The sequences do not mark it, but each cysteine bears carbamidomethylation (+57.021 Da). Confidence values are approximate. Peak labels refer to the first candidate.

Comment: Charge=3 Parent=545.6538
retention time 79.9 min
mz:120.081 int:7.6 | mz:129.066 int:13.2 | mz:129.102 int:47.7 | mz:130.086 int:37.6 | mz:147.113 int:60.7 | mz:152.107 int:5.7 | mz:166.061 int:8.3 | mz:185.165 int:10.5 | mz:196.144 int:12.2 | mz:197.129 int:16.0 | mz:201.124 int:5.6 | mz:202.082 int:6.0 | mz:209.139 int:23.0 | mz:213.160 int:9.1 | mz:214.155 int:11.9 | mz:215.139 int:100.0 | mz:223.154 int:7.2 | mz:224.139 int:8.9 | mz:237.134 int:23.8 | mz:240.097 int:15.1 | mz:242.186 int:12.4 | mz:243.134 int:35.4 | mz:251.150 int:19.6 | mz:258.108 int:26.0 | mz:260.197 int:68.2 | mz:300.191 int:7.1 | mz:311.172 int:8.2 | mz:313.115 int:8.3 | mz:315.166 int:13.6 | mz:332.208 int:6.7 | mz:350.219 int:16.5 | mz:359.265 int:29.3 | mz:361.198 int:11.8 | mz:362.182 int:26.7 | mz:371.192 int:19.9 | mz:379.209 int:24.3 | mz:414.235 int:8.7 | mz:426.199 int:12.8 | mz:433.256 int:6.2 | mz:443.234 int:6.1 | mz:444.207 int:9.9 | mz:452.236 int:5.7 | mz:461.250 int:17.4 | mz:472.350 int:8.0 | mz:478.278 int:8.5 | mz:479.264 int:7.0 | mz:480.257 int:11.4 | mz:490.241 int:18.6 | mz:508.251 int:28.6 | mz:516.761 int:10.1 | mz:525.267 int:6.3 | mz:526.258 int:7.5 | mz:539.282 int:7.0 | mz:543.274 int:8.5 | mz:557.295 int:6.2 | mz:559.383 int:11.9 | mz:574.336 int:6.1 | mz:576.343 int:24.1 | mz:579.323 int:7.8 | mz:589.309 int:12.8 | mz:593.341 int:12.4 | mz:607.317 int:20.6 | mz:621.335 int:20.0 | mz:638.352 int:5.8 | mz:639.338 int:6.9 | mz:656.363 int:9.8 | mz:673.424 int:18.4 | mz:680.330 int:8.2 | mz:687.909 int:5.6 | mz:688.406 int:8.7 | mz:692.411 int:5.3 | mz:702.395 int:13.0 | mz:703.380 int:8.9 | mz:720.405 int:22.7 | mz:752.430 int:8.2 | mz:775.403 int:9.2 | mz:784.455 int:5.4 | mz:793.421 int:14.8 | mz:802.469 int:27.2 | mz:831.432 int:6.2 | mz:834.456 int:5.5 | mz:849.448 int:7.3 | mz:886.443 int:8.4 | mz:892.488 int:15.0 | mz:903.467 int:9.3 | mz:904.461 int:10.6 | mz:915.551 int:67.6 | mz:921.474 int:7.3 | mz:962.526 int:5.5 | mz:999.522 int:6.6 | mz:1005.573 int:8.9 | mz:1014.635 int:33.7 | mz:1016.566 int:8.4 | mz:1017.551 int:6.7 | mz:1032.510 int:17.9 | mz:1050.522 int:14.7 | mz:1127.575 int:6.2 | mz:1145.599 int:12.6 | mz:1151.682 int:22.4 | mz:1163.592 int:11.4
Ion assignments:
  147.113 y1
  260.197 y2
  359.265 y3
  472.350 y4
  559.383 y5
  673.424 y6
  802.469 y7
  915.551 y8
  1151.682 y10
  576.343 y10++
  243.134 b2
  371.192 b3
  621.335 b5
  311.172 b5++
  720.405 b6
  962.526 b8
  129.102 y1-H2O
  130.086 y1-NH3
  242.186 y2-H2O
  784.455 y7-H2O
  687.909 y12-H2O++
  688.406 y12-NH3++
  752.430 y13-H2O++
  702.395 b6-H2O
  703.380 b6-NH3
  1145.599 b10-H2O
  215.139 a2
  593.341 a5
  692.411 a6
  185.165 internal VL-CO
  201.124 internal SL
  202.082 internal NS
  209.139 internal HV-CO
  213.160 internal VL
  223.154 internal IH-CO
  237.134 internal HV
  240.097 internal EQ-H2O
  251.150 internal IH
  258.108 internal EQ
  300.191 internal SLV
  315.166 internal NSL
  350.219 internal IHV
  379.209 internal QIH
  414.235 internal NSLV
  444.207 internal LENS
  478.278 internal QIHV
  479.264 internal HVLE
  508.251 internal EQIH
Best candidate: LEQIHVLENSLVLK (prob. 99%)
Mods: none | Chemical formula: C74H127N19O22 | Monoisotopic mass: 1633.9403 Da | Matched intensity: 65% | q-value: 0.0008 | Peptide ends: one end was not made by the enzyme | Residues whose order the peaks leave open: L1-E2

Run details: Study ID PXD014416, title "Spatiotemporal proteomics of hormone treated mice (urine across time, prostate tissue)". The sample was prepared from Mus musculus. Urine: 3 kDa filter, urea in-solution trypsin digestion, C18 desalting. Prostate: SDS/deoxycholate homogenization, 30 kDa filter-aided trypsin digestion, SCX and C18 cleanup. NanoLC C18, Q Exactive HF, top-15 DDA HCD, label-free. Conditions of this sample: material: urine; treatment: untreated (before hormone pellet); time: 0 weeks. Digest: trypsin. Ions fragmented via HCD.